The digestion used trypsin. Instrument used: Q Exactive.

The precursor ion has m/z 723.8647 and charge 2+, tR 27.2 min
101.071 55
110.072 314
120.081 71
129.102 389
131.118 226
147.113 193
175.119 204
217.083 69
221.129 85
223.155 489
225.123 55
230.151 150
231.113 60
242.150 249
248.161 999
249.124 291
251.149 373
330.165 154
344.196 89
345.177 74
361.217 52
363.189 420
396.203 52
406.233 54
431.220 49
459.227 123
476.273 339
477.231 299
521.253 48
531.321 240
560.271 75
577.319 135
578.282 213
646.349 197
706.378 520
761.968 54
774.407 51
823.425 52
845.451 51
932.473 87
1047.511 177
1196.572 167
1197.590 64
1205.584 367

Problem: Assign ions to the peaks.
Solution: y1 at 175.119 | y3 at 361.217 | y5 at 531.321 | y6 at 646.349 | y7 at 774.407 | y8 at 845.451 | y9 at 932.473 | y10 at 1047.511 | y12 at 1205.584 | b2 at 242.150 | y3-NH3 at 344.196 | b2-NH3 at 225.123 | immonium Q at 101.071

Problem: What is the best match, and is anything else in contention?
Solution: LQGTDSAQDGLSVR
Est. probability: 0.99

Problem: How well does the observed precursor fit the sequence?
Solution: Theoretical m/z 723.8628; mass error +2.6 ppm.